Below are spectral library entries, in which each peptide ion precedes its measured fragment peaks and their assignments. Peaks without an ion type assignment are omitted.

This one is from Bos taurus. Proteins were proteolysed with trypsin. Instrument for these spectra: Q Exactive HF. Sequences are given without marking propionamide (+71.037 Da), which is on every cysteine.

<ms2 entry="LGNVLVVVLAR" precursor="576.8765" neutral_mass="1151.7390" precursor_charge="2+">
<MZ>86.097 87.056 172.072 175.119 285.156 356.228 367.195 384.222 458.304 557.373 656.446 769.524 868.598 1039.642</MZ>
<int>85 21 18 20 77 44 17 33 15 60 100 100 26 18</int>
<ann>"imm(L/I)" "imm(N)" "int(GN)" "y1" "b3" "a4" "b4-NH3" "b4" "y4" "y5" "y6" "y7" "y8" "y10"</ann>
</ms2>
Confidence in the match: 0.99

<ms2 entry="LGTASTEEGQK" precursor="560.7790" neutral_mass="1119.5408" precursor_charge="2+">
<MZ>84.045 84.081 86.097 101.071 129.102 143.118 145.097 147.113 159.076 171.113 173.092 244.165 254.149 272.160 325.187 332.192 461.233 466.719 495.231 551.772 590.276 691.319 760.336 778.356 849.382 950.440 1007.452</MZ>
<int>13 9 100 9 20 10 27 17 8 32 21 7 12 20 16 15 27 39 37 20 17 28 6 86 30 12 25</int>
<ann>"imm(E-H2O)" "imm(K-NH3)" "imm(L/I)" "imm(Q)" "y1-H2O" "a2" "int(TA-CO)" "y1" "int(GT)" "b2" "int(TA)" "a3" "b3-H2O" "b3" "b4-H2O" "y3" "y4" "y9-H2O(2+)" "y10-H2O(2+)" "parent-H2O(2+)" "y5" "y6" "y7-H2O" "y7" "y8" "y9" "y10"</ann>
</ms2>
Confidence in the match: 0.99

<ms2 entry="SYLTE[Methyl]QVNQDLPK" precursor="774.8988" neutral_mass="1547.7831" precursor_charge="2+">
<MZ>129.102 130.086 136.076 147.113 187.145 197.129 215.140 217.119 223.108 226.155 244.166 245.113 251.103 272.124 357.249 358.136 364.188 373.171 447.226 465.236 471.221 472.282 533.777 590.284 600.335 697.357 714.379 813.445 924.482 941.508 1084.566 1185.608 1298.683</MZ>
<int>35 11 31 22 7 16 15 11 99 17 80 9 100 7 12 11 23 5 13 14 8 7 5 9 6 10 36 32 19 29 28 36 9</int>
<ann>"y1-H2O" "y1-NH3" "imm(Y)" "y1" "int(LT-CO)" "int(LT-H2O)" "int(LT)" "int(TE[Methyl]-CO)" "a2" "y2-H2O" "y2" "int(TE[Methyl])" "b2" "int(E[Methyl]Q)" "y3" "int(NQD)" "b3" "int(TE[Methyl]Q)" "b4-H2O" "b4" "int(NQDL)" "y4" "y9-H2O(2+)" "b5-H2O" "y5" "y6-NH3" "y6" "y7" "y8-NH3" "y8" "y9" "y10" "y11"</ann>
</ms2>
Confidence in the match: 0.90